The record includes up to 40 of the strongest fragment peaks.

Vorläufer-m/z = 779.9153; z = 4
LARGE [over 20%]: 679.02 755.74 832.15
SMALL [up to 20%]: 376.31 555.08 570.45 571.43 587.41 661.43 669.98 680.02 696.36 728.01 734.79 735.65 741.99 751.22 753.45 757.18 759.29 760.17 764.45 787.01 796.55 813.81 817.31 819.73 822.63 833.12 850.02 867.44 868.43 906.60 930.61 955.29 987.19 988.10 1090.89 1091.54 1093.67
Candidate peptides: {"[+229.1629]-AASSDQLRDNS[+79.9663]PPPAFK[+229.1629]PEPPK[+229.1629]": 0.70, "something unlisted": 0.30}
Explained peaks: 755.74: precursor-H3PO4(4+), 679.02: b11-H3PO4(2+), 832.15: y11(2+), 741.99: b17-H3PO4(3+), 570.45: y3, 796.55: y5, 661.43: b5, 587.41: b9(2+), 817.31: b19-H3PO4(3+), 376.31: y1, 787.01: y17-H3PO4(3+), 571.43: y3 iso1

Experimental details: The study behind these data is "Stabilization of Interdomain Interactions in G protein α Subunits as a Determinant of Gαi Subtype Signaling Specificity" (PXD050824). The origin of the sample is Homo sapiens. enzyme=trypsin. MS instrument: Orbitrap Fusion | fragmentation: CID. Low-resolution MS/MS; allow 0.5 m/z on fragment masses.